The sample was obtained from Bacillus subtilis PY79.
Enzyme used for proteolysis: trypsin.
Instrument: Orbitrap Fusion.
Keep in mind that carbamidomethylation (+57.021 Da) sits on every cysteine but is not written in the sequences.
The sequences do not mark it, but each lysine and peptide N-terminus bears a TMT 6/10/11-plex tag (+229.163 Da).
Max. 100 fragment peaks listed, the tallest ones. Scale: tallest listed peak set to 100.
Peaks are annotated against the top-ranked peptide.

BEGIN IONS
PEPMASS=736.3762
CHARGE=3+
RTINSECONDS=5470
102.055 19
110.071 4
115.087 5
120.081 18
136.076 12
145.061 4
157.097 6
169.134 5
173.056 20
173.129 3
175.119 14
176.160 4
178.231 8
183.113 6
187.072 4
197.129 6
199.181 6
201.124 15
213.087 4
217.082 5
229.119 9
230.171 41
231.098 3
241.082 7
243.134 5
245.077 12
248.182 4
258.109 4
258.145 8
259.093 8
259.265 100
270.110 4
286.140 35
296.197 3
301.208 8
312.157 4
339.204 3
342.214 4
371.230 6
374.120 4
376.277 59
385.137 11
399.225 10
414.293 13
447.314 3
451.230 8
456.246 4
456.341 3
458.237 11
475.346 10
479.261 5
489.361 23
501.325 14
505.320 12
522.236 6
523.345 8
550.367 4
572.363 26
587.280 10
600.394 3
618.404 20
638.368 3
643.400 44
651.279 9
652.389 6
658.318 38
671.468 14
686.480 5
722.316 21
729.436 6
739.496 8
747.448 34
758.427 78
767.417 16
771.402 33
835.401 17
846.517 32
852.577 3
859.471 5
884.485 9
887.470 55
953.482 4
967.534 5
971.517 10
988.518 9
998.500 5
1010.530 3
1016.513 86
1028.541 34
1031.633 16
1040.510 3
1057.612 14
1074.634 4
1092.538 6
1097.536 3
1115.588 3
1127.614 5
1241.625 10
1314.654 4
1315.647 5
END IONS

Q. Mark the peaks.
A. 175.119 y1; 522.236 y4; 651.279 y5; 722.316 y6; 835.401 y7; 1092.538 y10; 301.208 b1; 414.293 b2; 501.325 b3; 572.363 b4; 643.400 b5; 758.427 b6; 887.470 b7; 1016.513 b8; 1115.588 b9; 458.237 y4-CH4SO; 587.280 y5-CH4SO; 658.318 y6-CH4SO; 771.402 y7-CH4SO; 884.485 y8-CH4SO; 971.517 y9-CH4SO; 1028.541 y10-CH4SO; 1127.614 y11-CH4SO; 998.500 b8-H2O; 1241.625 b11-H2O; 859.471 a7; 988.518 a8; 258.109 internal AAD; 258.145 internal GSL; 286.140 internal EVG; 371.230 internal GSLI; 374.120 internal DEE; 102.055 E immonium; 230.171 tag ion

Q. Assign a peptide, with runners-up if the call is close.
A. AISAADEEVGSLIAEAM(ox)ER
Match probability: 99%
Next best: nothing close

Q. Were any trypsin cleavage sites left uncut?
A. No, none.

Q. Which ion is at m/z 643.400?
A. The peak at m/z 643.400 is the ion b5, which here means the first 5 residues (AISAA), charge 1+.

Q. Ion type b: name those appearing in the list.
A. b1, b2, b3, b4, b5, b6, b7, b8 and b9.

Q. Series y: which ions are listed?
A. y1, y4, y5, y6, y7 and y10.